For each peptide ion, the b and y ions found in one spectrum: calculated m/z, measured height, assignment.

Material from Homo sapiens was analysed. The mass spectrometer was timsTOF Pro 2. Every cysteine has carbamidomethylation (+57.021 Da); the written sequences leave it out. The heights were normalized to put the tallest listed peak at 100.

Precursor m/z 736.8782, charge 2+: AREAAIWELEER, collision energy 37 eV
228.15 32 b2
304.16 39 y2
357.19 95 b3
499.26 63 b5
546.29 58 y4
612.35 100 b6
861.41 38 y6
927.47 11 b8
974.49 32 y7
1040.55 12 b9
1045.53 11 y8
1116.57 22 y9
1169.59 10 b10
1245.61 48 y10

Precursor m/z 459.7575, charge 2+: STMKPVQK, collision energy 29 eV
275.17 12 y2
320.13 5 b3
374.24 15 y3
448.22 16 b4
471.29 100 y4
545.28 12 b5
599.39 43 y5
644.34 9 b6
730.43 26 y6
772.40 5 b7
831.48 4 y7

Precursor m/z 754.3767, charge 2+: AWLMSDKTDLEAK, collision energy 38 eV
258.12 72 b2
371.21 45 b3
460.28 100 y4
502.25 71 b4
575.30 45 y5
804.45 29 y7
919.47 15 y8
933.45 13 b8
1006.51 52 y9
1137.55 56 y10
1250.63 31 y11
1290.60 13 b11

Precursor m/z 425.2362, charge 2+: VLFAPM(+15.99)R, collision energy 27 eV
213.16 54 b2
322.15 47 y2
419.21 54 y3
490.24 48 y4
637.31 100 y5
750.40 30 y6

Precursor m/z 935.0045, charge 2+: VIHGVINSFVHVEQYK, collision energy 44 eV
310.18 67 y2
350.22 95 b3
407.24 89 b4
438.23 44 y3
506.31 100 b5
567.28 66 y4
619.39 12 b6
666.35 52 y5
733.44 15 b7
803.40 85 y6
902.47 70 y7
1049.54 16 y8
1066.60 27 b10
1136.57 15 y9
1203.66 60 b11
1250.62 58 y10
1302.73 31 b12
1363.70 60 y11
1462.77 32 y12
1519.79 27 y13

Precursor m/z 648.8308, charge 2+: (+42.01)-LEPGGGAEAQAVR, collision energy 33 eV
553.26 59 b6
624.30 33 b7
673.36 42 y6
915.46 29 y10
1012.52 100 y11
1141.56 82 y12

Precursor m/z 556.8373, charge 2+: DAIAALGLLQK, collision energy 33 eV
275.17 100 y2
371.19 20 b4
388.26 84 y3
558.36 22 y5
813.52 24 y8

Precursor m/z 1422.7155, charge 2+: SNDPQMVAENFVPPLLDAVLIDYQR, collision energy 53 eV
581.27 76 y4
673.26 17 b6
694.35 38 y5
772.33 38 b7
807.44 15 y6
843.37 68 b8
972.41 58 b9
977.54 100 y8
1086.45 35 b10
1233.52 70 b11
1332.59 79 b12
1512.84 64 y13

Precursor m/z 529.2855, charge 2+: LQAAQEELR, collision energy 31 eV
242.15 2 b2
288.20 100 y2
313.19 3 b3
384.22 3 b4
417.25 28 y3
512.28 2 b5
546.29 5 y4
641.33 48 b6
770.37 65 b7
816.42 37 y7
883.45 17 b8

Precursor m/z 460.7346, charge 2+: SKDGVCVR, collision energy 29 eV
216.13 36 b2
274.19 13 y2
331.16 24 b3
434.22 10 y3
533.29 5 y4
590.31 96 y5
705.33 100 y6
833.43 23 y7

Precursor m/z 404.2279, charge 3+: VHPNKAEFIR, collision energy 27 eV
288.20 100 y2
435.27 60 y3
564.31 74 y4
635.35 71 y5
647.36 30 b6
763.45 71 y6
877.49 40 y7
974.54 81 y8

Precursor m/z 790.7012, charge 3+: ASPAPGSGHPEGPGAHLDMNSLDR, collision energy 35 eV
256.13 14 b3
327.17 61 b4
550.76 57 y9++
568.27 27 b7
600.28 41 b14++
604.30 10 y5
691.83 39 y13++
735.35 21 y6
804.88 40 y15++
850.37 21 y7
873.40 69 y16++
973.94 69 y19++
988.45 41 b11
1022.47 62 y20++
1057.99 100 y21++
1106.51 10 y22++
1325.63 11 y12